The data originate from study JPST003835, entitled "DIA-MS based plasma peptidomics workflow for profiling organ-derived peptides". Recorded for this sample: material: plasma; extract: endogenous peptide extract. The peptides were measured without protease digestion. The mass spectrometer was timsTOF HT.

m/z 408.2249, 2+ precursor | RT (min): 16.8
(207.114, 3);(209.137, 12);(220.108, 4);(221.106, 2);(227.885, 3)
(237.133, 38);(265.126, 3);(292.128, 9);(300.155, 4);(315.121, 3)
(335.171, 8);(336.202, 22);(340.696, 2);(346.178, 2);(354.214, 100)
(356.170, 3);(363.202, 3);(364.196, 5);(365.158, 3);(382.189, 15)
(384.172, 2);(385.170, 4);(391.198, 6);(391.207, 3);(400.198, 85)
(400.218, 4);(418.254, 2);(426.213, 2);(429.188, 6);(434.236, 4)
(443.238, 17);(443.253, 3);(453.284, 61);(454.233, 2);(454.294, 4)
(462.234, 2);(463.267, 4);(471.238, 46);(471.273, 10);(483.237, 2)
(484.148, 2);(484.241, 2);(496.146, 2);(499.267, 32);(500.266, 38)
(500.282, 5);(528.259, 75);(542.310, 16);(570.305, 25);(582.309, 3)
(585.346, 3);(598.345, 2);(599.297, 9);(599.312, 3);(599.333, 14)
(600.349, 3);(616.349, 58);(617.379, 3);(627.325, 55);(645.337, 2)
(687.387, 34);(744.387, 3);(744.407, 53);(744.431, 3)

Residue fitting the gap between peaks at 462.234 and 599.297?
The gap amounts to 137.063; the matching residue is histidine (H) at residue mass 137.059.

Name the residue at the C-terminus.
Valine, written V.

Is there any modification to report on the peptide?
No.

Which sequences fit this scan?
AGAYVHVV (secure, 99%)

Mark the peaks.
300.155 -> b6^2, 336.202 -> y3-18, 354.214 -> y3, 391.198 -> internal-GAYV, 400.198 -> internal-YVH, 453.284 -> y4, 462.234 -> b5, 471.238 -> internal-AYVH, 499.267 -> internal-YVHV, 599.297 -> b6, 616.349 -> y5, 687.387 -> y6, 744.407 -> y7

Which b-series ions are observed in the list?
b5 and b6.

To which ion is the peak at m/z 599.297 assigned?
The peak at m/z 599.297 belongs to b6, i.e. the first 6 residues (AGAYVH), charge 1+.